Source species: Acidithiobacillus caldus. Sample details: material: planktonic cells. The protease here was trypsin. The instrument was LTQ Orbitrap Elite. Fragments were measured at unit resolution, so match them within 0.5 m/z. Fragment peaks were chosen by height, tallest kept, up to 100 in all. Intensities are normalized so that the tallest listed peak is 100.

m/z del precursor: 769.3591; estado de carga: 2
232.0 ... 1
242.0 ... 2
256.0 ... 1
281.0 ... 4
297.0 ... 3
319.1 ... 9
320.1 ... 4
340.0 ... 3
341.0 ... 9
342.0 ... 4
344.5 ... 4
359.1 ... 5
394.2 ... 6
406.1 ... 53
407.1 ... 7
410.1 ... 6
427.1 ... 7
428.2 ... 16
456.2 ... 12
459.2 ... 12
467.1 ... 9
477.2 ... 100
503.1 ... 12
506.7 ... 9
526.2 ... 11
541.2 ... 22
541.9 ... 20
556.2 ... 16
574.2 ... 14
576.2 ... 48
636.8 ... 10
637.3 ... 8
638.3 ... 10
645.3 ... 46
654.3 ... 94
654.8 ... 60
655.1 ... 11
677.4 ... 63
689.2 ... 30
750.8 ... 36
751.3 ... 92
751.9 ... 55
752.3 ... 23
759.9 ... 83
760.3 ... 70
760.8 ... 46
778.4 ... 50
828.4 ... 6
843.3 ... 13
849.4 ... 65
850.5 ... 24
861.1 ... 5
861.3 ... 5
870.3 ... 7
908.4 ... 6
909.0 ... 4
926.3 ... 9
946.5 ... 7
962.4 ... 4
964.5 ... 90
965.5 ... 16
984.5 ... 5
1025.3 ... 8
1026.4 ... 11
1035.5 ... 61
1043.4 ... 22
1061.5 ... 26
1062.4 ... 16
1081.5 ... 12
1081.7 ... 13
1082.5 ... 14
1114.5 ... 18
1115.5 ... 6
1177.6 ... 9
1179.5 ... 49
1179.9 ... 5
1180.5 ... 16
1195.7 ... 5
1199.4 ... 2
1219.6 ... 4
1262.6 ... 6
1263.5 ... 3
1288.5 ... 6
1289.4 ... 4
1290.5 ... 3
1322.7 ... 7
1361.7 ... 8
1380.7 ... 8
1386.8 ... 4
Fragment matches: 232.0 y(2), 319.1 y(3), 406.1 y(4), 477.2 y(5), 576.2 y(6), 677.4 y(7), 778.4 y(8), 849.4 y(9), 964.5 y(10), 1035.5 y(11), 1179.5 y(13), 654.3 y(14)^2, 359.1 b(3), 503.1 b(5), 574.2 b(6), 689.2 b(7), 861.3 b(9), 962.4 b(10), 1061.5 b(11), 1219.6 b(13), 459.2 y(5)-H2O, 946.5 y(10)-H2O, 341.0 b(3)-H2O, 556.2 b(6)-H2O, 843.3 b(9)-H2O, 1043.4 b(11)-H2O, 1114.5 b(12)-H2O, 1288.5 b(14)-H2O, 407.1 y(4) isotope, 850.5 y(9) isotope, 965.5 y(10) isotope, 1062.4 b(11) isotope, 1289.4 b(14)-H2O isotope
Peptide candidates:
#1 TEQGSADATTVASSGR, high
Mods: none
Formula: C59H100N20O28
Precursor error: +1.3 ppm
Cleavages seen: 12 of 15
Protein match: Translation initiation factor IF-2 (infB, A0A1E7YJR0)
Measured neutral mass: 1536.704 Da
Order not fixed by the main ion series: T1-E2, G4-S5, G15-R16